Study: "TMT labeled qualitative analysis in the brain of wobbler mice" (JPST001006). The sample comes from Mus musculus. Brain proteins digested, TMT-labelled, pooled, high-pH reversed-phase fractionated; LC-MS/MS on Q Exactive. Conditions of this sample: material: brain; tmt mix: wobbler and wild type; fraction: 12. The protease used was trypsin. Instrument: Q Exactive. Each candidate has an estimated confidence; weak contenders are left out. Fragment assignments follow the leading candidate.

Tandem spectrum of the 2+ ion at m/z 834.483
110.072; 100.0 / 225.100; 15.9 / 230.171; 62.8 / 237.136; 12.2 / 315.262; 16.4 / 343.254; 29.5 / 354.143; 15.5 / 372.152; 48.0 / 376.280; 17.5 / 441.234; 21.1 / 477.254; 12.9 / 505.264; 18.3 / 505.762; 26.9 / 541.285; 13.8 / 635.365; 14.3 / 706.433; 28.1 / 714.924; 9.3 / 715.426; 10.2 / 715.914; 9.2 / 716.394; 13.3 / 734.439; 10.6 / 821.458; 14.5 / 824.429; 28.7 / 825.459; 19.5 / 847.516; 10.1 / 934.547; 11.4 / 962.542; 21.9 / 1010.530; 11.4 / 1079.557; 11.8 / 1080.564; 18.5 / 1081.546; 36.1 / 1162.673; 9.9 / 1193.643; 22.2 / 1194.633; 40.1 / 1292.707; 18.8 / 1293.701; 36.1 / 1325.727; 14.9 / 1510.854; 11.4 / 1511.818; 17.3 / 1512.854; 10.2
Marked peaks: [(376.280, "y1"), (706.433, "y4"), (821.458, "y5"), (934.547, "y6"), (1162.673, "y8"), (1325.727, "y9"), (343.254, "b1"), (635.365, "b3"), (734.439, "b4"), (847.516, "b5"), (962.542, "b6"), (1292.707, "b9"), (315.262, "a1"), (230.171, "tag ion")]
Plausible peptides:
* [TMT6plex]-LYEVIDTQTK[TMT6plex], 0.99
Calculated monoisotopic mass: 1666.9547 Da
Matched intensity: 32%
Cleavages seen: 7 of 9
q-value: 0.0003
Protein match: SNF-related serine/threonine-protein kinase (Snrk, Q8VDU5)
Organism: Mus musculus
Observed mass: 1666.951 Da